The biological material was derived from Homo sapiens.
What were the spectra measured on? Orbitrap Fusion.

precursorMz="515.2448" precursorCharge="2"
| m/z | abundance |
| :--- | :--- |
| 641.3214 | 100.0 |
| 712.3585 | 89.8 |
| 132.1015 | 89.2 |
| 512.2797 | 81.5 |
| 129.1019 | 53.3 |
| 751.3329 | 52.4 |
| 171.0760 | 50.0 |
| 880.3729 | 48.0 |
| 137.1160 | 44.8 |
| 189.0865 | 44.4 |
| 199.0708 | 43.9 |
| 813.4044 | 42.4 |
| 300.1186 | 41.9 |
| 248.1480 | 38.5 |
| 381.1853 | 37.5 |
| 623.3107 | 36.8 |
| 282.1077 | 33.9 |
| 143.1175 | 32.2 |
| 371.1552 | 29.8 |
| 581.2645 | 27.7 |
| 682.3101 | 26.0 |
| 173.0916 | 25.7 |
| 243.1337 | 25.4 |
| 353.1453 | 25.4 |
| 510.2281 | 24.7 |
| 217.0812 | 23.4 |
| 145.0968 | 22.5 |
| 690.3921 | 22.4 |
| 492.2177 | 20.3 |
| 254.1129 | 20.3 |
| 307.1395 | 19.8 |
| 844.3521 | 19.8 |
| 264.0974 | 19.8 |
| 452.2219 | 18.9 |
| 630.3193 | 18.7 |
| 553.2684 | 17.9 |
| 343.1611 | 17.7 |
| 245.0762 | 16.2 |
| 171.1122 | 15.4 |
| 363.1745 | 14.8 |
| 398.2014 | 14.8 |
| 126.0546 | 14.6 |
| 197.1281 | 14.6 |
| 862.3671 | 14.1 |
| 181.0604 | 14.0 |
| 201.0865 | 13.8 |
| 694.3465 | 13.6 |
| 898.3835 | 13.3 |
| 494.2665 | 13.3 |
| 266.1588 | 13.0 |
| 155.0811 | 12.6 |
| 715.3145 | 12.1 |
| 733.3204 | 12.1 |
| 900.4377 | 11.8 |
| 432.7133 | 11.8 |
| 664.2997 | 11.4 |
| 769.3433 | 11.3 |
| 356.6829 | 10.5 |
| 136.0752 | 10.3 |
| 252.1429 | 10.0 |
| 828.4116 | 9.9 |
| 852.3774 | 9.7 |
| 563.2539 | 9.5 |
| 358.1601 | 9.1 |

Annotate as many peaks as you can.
{"y1+ +L": 132.10, "y4+ +K[Label:13C(6)15N(2)]DE": 512.28, "y5+ +E": 641.32, "y6+ +A": 712.36, "y6++": 356.68, "y7+ +T": 813.40, "y8+ +S": 900.44, "b2+ +ES": 217.08, "b7+": 769.34, "b8+ +E": 898.38, "y2-H2O+": 243.13, "y3-H2O+": 358.16, "y4-H2O+": 494.27, "y5-H2O+": 623.31, "y6-H2O+": 694.35, "y7-H2O++": 398.20, "b2-H2O+": 199.07, "b3-H2O+": 300.12, "b4-H2O+": 371.16, "b7-H2O+": 751.33, "b8-H2O+": 880.37, "a2+": 189.09, "int. TA-CO": 145.10, "int. TA-H2O": 155.08, "int. TA": 173.09, "int. AE": 201.09, "int. DE": 245.08, "int. EK[Label:13C(6)15N(2)]-H2O": 248.15, "int. K[Label:13C(6)15N(2)]D": 252.14, "int. EK[Label:13C(6)15N(2)]": 266.16, "int. EK[Label:13C(6)15N(2)]D-H2O": 363.17, "int. EK[Label:13C(6)15N(2)]D": 381.19, "int. AEK[Label:13C(6)15N(2)]D": 452.22, "int. EK[Label:13C(6)15N(2)]DE": 510.23}

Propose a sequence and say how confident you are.
- ESTAEK[Label:13C(6)15N(2)]DEL - 99%